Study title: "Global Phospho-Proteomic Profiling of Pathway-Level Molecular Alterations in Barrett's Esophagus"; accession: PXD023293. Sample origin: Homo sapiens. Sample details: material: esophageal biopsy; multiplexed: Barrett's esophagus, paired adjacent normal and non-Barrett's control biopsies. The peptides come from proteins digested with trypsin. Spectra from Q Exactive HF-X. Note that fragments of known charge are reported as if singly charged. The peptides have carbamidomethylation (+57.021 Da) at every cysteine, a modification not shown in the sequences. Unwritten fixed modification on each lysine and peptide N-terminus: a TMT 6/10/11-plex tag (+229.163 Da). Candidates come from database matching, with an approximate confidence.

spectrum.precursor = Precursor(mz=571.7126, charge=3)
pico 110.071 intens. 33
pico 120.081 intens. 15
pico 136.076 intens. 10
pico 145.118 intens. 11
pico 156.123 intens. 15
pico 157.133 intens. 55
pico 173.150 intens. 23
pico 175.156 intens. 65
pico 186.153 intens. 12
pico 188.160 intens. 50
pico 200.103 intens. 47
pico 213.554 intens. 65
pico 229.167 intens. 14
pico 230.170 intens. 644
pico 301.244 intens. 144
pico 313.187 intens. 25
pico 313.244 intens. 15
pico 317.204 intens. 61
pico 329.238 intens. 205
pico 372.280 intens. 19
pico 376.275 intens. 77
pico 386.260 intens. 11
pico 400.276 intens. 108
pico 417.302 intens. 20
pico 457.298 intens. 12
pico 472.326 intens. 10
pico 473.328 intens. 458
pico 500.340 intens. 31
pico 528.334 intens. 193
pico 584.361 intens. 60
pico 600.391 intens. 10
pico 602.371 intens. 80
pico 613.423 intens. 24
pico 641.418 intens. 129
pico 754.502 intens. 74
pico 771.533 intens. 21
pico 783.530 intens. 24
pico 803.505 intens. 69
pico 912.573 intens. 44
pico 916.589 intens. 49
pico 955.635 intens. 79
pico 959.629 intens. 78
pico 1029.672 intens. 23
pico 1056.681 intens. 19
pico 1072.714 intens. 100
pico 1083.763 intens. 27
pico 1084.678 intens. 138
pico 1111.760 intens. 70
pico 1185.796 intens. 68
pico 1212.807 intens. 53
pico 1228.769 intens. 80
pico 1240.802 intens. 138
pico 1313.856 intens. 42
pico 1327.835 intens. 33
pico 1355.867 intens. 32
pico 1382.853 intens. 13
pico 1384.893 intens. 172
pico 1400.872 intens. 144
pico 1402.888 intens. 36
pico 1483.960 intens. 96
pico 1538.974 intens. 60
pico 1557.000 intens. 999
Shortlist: {"VAQILKEPK": 0.99}
Modifications: only the fixed ones; Elemental formula: C71[13C]12H144N15[15N]3O19; Monoisotopic mass: 1712.1169 Da; Precursor error: -0.5 ppm; Explained intensity: 56%; Bonds covered: 8 of 8; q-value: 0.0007; Organism: Homo sapiens; Order not fixed by the main ion series: none
Ion assignments: 230.170 = intact tag | 473.328 = y2+ | 329.238 = b1+ | 528.334 = b3+ | 1384.893 = y8+ | 301.244 = a1+ | 1240.802 = b7+ | 641.418 = b4+ | 400.276 = b2+ | 1072.714 = y5+ | 602.371 = y3+ | 959.629 = y4+ | 376.275 = y1+ | 754.502 = b5+ | 1111.760 = b6+ | 1185.796 = y6+ | 584.361 = y3-H2O+ | 1212.807 = a7+ | 200.103 = internal AQ | 1313.856 = y7+ | 500.340 = a3+ | 1083.763 = a6+ | 313.187 = internal AQI | 613.423 = a4+ | 372.280 = a2+ | 600.391 = internal LKE